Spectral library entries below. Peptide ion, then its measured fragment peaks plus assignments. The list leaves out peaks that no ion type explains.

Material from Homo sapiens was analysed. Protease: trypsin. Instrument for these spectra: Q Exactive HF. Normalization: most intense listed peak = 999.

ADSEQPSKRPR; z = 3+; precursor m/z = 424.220
101.071	91	immonium Q
159.077	260	a2
175.119	128	y1
187.072	268	b2
189.087	48	internal-SE-CO
217.081	45	internal-SE
272.170	77	y2
362.217	51	y6-NH3(2+)
370.731	482	y6(2+)
426.247	349	y7-NH3(2+)
434.761	260	y7(2+)
490.271	89	y8-H2O(2+)
499.281	210	y8(2+)
533.790	33	y9-H2O(2+)
534.281	162	y9-NH3(2+)
542.796	999	y9(2+)
591.303	125	y10-H2O(2+)
600.310	452	y10(2+)
723.423	158	y6-NH3
740.446	152	y6
Confidence in the match: near certain